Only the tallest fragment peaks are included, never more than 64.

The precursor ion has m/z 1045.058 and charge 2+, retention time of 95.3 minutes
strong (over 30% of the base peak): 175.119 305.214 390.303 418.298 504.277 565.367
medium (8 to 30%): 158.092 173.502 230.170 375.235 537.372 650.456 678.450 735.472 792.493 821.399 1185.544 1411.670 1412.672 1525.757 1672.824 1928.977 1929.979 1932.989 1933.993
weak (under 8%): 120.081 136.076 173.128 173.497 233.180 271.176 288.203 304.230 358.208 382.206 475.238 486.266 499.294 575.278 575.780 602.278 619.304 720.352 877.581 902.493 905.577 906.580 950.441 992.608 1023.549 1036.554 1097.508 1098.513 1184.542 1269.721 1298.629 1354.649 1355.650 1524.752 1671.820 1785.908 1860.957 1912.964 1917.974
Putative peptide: [TMTpro]-LFIGGLSFETTDESLR, secure, 99%
Modified residues: a TMTpro tag on the N-terminus
Formula: C88[13C]7H150N20[15N]2O30
Calculated monoisotopic mass: 2088.1064 Da
Backbone bonds with an ion: 15 of 15
Taxon: Rattus norvegicus
Observed mass: 2088.101 Da
Order taken from the database: none
Peaks accounted for:
* 175.12 = y1
* 288.20 = y2
* 375.24 = y3
* 504.28 = y4
* 619.30 = y5
* 720.35 = y6
* 821.40 = y7
* 950.44 = y8
* 1097.51 = y9
* 1184.54 = y10
* 1354.65 = y12
* 1411.67 = y13
* 1524.75 = y14
* 1671.82 = y15
* 418.30 = b1
* 565.37 = b2
* 678.45 = b3
* 735.47 = b4
* 792.49 = b5
* 905.58 = b6
* 992.61 = b7
* 158.09 = y1-NH3
* 271.18 = y2-NH3
* 358.21 = y3-NH3
* 486.27 = y4-H2O
* 602.28 = y5-NH3
* 390.30 = a1
* 537.37 = a2
* 650.46 = a3
* 877.58 = a6
* 1036.55 = parent-NH3^2
* 120.08 = Imm-F
* 305.21 = intact tag
* 906.58 = b6 iso1
* 1098.51 = y9 iso1
* 1412.67 = y13 iso1

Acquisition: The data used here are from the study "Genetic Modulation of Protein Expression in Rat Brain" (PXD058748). Organism(s): Rattus norvegicus. Conditions of this sample: material: whole brain. Proteolysis: trypsin. Mass spectrometer: Orbitrap Fusion. Fragmentation method: HCD.